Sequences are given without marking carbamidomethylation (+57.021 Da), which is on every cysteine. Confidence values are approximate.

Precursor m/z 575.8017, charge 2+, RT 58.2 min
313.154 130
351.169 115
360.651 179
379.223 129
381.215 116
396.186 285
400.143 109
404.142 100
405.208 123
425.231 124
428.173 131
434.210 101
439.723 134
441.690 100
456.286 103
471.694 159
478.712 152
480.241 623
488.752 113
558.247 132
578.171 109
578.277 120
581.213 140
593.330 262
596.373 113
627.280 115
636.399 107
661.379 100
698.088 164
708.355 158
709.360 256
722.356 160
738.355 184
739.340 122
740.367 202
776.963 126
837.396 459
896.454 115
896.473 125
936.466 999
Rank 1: TLVEDLFADK
Certainty: 0.99
Runners-up: -
Mods: none; Elemental formula: C52H83N11O18; Calculated monoisotopic mass: 1149.5918 Da; Share of listed intensity explained: 34%; Backbone bonds with an ion: 5 of 9; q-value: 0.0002; Order not shown by the fragments: T1-L2, F7-K10
Peak assignments: 480.241 -> y4; 593.330 -> y5; 708.355 -> y6; 837.396 -> y7; 936.466 -> y8

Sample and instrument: Species of origin: Homo sapiens. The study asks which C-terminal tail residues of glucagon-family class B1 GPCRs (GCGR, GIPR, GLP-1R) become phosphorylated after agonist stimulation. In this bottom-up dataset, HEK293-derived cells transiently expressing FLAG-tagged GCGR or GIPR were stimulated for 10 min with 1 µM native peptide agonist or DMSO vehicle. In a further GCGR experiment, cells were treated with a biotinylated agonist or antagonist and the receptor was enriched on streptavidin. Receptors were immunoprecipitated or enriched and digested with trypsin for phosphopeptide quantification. Conditions of this sample: strain: FreeStyle 293-F; material: cells; treatment: biotinylated GCGR agonist; dose: 1 µM; time: 10 min. Enzyme used for proteolysis: trypsin.